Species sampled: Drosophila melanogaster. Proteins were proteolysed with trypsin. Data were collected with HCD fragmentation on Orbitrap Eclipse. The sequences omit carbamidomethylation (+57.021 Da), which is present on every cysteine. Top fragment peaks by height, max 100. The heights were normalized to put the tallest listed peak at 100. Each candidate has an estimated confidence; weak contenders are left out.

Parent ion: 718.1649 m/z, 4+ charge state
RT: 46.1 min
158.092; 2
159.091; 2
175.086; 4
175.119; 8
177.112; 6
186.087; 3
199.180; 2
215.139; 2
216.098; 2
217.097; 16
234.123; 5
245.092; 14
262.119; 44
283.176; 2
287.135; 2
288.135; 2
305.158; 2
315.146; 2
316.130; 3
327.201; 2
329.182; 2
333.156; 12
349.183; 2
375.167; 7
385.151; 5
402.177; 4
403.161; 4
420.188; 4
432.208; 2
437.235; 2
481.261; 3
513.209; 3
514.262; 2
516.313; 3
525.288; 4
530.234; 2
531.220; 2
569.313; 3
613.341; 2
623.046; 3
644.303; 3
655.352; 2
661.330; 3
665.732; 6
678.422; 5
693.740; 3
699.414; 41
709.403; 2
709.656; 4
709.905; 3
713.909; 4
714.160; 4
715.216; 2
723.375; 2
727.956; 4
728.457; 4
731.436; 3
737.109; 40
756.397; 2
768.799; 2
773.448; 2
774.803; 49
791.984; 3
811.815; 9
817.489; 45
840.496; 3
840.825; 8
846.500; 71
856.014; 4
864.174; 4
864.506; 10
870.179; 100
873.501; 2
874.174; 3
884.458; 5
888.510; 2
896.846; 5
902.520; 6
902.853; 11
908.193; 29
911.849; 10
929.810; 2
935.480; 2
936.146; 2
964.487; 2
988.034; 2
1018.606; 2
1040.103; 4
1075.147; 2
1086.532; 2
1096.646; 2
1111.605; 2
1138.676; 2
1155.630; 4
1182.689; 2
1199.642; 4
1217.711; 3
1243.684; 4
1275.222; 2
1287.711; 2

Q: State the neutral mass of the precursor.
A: By the relation M = (m/z − 1.00728) × 4, M is 2868.630 Da.

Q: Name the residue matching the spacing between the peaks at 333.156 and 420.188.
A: The interval measures 87.032 and matches serine (S), residue mass 87.032.

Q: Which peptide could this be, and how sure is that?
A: FNASQLITQRQQVSLLIRKELVER
Confidence: firm, 99%

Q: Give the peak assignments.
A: {"158.092": "y1-NH3+", "175.119": "y1+", "186.087": "internal NA", "215.139": "internal IT", "216.098": "internal SQ", "234.123": "a2+", "245.092": "b2-NH3+", "262.119": "b2+", "287.135": "y2-NH3+", "305.158": "a3+", "315.146": "b3-H2O+", "316.130": "b3-NH3+", "329.182": "internal SQL", "333.156": "b3+", "402.177": "b4-H2O+", "403.161": "b4-NH3+", "420.188": "b4+", "516.313": "y4+", "530.234": "b5-H2O+", "531.220": "b5-NH3+", "623.046": "y15+++", "644.303": "b6-NH3+", "661.330": "b6+", "665.732": "y16+++", "678.422": "y11++", "699.414": "y17+++", "713.909": "parent-NH3++++", "714.160": "parent-NH3++++ 13C", "727.956": "y12++", "728.457": "y12++ 13C", "737.109": "y18+++", "756.397": "b7-H2O+", "773.448": "y6+", "774.803": "y19+++", "791.984": "y13++", "817.489": "y20+++", "846.500": "y21+++", "856.014": "y14++", "870.179": "y22+++", "908.193": "y23+++", "1040.103": "b18-H2O++", "1096.646": "y18-NH3++", "1275.222": "b22-NH3++"}

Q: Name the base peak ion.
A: The peak at m/z 870.179 comes from y22+++, that is, the last 22 residues (ASQLITQRQQVSLLIRKELVER), charge 3+.

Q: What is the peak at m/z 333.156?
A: The ion observed at m/z 333.156 is b3+. It represents the first 3 residues (FNA), charge 1+.

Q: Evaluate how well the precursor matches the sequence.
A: The calculated m/z comes out at 718.1647, for an error of +0.3 ppm.

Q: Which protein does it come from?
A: Prohibitin (Phb2, A8DYI6), residues 149 to 172.